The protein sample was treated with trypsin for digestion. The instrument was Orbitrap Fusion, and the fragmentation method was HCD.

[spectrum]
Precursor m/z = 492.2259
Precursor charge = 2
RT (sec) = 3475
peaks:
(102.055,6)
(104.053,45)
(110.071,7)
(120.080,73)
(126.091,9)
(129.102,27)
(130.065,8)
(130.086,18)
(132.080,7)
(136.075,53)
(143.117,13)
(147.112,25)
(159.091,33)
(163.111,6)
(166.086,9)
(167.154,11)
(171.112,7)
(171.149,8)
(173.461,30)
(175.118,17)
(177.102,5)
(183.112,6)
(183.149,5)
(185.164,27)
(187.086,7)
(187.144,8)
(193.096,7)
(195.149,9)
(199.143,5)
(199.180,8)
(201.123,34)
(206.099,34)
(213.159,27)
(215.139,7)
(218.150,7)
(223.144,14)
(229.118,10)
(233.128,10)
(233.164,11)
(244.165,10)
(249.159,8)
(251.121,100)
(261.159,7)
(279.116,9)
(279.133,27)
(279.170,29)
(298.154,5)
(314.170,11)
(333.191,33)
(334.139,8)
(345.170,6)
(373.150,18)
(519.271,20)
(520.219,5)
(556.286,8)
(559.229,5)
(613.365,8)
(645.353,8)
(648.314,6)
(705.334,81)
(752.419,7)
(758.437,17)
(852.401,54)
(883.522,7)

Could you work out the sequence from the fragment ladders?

Neutral precursor mass: 982.437 Da, from m/z 492.2259 at charge 2+.

y ions, from the C-terminus, starting at water plus a proton (19.018):
y1 147.112: +128.094 = K
y2 333.191: +186.079 = W
y3 519.271: +186.080 = W
y4 648.314: +129.043 = E
y5 705.334: +57.020 = G
y6 852.401: +147.067 = F
Last y ion to MH+: 131.04 = M

MFGEWWK, calculated mass 982.437 Da, is the peptide that was matched.

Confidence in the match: 99%
Identified fragments: 102.06 is imm E, 104.05 is imm M, 120.08 is imm F, 129.10 is y1-H2O, 130.09 is y1-NH3, 147.11 is y1, 159.09 is imm W, 251.12 is a2, 279.12 is b2, 333.19 is y2, 334.14 is int. FGE, 373.15 is int. GEW, 519.27 is y3, 520.22 is int. FGEW, 559.23 is int. GEWW, 648.31 is y4, 705.33 is y5, 852.40 is y6